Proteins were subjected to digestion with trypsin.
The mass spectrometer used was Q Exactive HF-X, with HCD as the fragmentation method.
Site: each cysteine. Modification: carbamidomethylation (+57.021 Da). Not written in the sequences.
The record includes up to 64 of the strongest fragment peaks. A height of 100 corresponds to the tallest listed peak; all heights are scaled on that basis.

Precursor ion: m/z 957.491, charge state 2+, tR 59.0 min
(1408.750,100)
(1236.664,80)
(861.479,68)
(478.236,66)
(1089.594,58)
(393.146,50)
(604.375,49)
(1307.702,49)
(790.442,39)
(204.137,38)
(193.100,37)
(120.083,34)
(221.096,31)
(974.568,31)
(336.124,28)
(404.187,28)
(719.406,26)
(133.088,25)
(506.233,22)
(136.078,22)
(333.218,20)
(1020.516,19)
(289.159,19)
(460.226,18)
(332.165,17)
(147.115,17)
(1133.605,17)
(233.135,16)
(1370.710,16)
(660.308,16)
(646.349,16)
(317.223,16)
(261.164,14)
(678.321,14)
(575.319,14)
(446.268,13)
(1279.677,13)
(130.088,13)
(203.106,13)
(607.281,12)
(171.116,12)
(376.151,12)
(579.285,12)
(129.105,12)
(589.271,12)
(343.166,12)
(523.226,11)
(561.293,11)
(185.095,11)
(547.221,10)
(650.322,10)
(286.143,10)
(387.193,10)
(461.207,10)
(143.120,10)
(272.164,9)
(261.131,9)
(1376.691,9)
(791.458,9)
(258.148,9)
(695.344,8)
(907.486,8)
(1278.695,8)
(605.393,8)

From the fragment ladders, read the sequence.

A neutral mass of 1912.967 Da follows from the precursor at m/z 957.491 with charge 2+.

The y ions, taken from the C-terminus, build up from water plus a proton (19.018):
y1 147.115: +128.097 = K
y3 333.218: +186.103 = tentatively S + V, order unknown
y? 604.375: +271.157 = an open gap
y? 719.406: +115.031 = D
y? 790.442: +71.036 = A
y? 861.479: +71.037 = A
y? 974.568: +113.089 = L/I
y? 1089.594: +115.026 = D
y? 1236.664: +147.070 = F
y? 1307.702: +71.038 = A
y? 1408.750: +101.048 = T
Going from the last y ion to the whole peptide (MH+): 505.22 = an open gap

Beginning at a proton (1.007), read the b ions from the N-terminus:
b2 221.096: +220.089 = tentatively G + Y, order unknown
b3 336.124: +115.028 = D
b4 393.146: +57.022 = G
b5 506.233: +113.087 = L/I
b6 607.281: +101.048 = T
b7 678.321: +71.040 = A

These steps get as far as [gap 220.089]DGLTAFDLAAD[gap 271.157][gap 186.103]K, leaving the gaps open. I and L are not distinguished.

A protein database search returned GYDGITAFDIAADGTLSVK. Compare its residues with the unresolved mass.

Gap 220.089 -> GY (220.085)
Gap 271.157 -> GTL (271.153)
Gap 186.103 -> SV (186.100)
Whole peptide: calculated 1912.942 Da, measured 1912.967.

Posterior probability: 0.99
Marked peaks: {"y14": 1408.75, "y12": 1236.66, "y9": 861.48, "a5": 478.24, "y11": 1089.59, "b4": 393.15, "y6": 604.38, "y13": 1307.70, "y8": 790.44, "a2": 193.10, "F immonium": 120.08, "b2": 221.10, "y10": 974.57, "b3": 336.12, "y7": 719.41, "b5": 506.23, "Y immonium": 136.08, "y3": 333.22, "y1": 147.12, "b7-18": 660.31, "b7": 678.32, "y1-17": 130.09, "b6": 607.28, "int. GI": 171.12, "a6": 579.29, "y1-18": 129.11, "b6-18": 589.27, "a7": 650.32, "int. DGI": 286.14, "int. DGIT": 387.19, "int. GI-28": 143.12, "int. GIT": 272.16}
Probably mixed in: TTFSTNELNM(+15.99)LAEEIGK, 2+, precursor 957.47. Ions: b2 203.11, y2 204.14, y3 317.22, y4 446.27, y6 646.35, y9 1020.52, y10 1133.61, y12 1376.69